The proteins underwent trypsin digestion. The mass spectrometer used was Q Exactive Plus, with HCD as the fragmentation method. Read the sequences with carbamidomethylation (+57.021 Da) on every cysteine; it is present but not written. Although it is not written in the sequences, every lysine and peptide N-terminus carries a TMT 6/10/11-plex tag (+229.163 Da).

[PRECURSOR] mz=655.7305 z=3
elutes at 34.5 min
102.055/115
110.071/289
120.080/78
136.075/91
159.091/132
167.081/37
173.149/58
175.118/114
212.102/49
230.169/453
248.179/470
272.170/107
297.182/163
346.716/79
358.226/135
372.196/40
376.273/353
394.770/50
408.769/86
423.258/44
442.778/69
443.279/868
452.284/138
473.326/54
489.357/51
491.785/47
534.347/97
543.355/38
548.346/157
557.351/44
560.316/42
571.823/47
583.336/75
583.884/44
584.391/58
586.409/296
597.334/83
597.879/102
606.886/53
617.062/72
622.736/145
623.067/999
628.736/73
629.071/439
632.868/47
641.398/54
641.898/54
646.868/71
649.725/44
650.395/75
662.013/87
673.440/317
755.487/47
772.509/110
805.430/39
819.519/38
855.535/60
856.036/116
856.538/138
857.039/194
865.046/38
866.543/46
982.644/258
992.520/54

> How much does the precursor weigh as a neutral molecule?
Evaluating 3 × (m/z − 1.00728) gives 1964.170 Da.

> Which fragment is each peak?
y1	376.273
y2	489.357
y3	586.409
y4	673.440
y5	772.509
y7	982.644
b1	358.226
b3++	408.769
b6++	597.334
b7++	646.868
y5-NH3	755.487
b4-H3PO4++	443.279
b6-H3PO4++	548.346
b7-H3PO4++	597.879
b8-H3PO4++	641.398
precursor-H3PO4+++	623.067
precursor-H2O+++	649.725
whole tag	230.169
b8-H3PO4++ iso1	641.898

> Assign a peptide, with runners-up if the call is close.
QTKS(ph)PLVSPLK
Estimated probability: 0.99

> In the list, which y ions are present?
y1, y2, y3, y4, y5 and y7.